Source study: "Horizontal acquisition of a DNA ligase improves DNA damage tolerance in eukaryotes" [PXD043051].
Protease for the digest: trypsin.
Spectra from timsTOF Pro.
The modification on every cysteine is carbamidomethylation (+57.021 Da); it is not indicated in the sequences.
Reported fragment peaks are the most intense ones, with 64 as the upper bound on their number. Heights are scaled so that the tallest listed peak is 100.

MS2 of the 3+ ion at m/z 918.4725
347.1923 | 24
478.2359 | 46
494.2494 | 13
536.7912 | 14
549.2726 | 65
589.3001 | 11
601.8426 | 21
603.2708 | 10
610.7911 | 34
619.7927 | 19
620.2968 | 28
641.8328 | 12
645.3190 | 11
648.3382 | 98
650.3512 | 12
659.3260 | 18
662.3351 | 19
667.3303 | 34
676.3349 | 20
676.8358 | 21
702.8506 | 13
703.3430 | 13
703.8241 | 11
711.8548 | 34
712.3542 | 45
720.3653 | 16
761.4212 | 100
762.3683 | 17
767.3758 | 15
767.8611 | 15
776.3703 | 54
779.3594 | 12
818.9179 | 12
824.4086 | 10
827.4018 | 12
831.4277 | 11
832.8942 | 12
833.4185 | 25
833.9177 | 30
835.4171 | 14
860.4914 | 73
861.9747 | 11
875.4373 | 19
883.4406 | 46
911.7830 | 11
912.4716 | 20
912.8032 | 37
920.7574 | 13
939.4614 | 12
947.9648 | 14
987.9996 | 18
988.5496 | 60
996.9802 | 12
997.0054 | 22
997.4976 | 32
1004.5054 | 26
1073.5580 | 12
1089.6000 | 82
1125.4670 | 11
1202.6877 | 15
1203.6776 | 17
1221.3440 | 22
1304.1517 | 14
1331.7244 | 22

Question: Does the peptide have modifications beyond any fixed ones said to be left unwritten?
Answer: Yep: oxidation on M10.

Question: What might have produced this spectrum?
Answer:
1. LFDKESNGLM(ox)SLAELTQVLVAMAEK (99%)

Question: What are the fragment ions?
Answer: 347.1923 [y3]; 478.2359 [y4]; 549.2726 [y5]; 648.3382 [y6]; 761.4212 [y7]; 860.4914 [y8]; 988.5496 [y9]; 1089.6000 [y10]; 1202.6877 [y11]; 601.8426 [y11^2]; 1331.7244 [y12]; 720.3653 [b6]; 1004.5054 [b9]; 619.7927 [b11^2]; 676.3349 [b12^2]; 711.8548 [b13^2]; 776.3703 [b14^2]; 883.4406 [b16^2]; 997.0054 [b18^2]; 1304.1517 [b24^2]; 536.7912 [y10-NH3^2]; 703.3430 [b6-NH3]; 494.2494 [b9-NH3^2]; 610.7911 [b11-H2O^2]; 667.3303 [b12-H2O^2]; 702.8506 [b13-H2O^2]; 767.3758 [b14-H2O^2]; 767.8611 [b14-NH3^2]; 824.4086 [b15-NH3^2]; 987.9996 [b18-H2O^2]; 912.4716 [precursor-H2O^3]; 912.8032 [precursor-NH3^3]; 620.2968 [b11^2 M+1]; 676.8358 [b12^2 M+1]; 712.3542 [b13^2 M+1]

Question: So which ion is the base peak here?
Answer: m/z 761.4212 is labelled y7, which refers to the last 7 residues (LVAMAEK), charge 1+.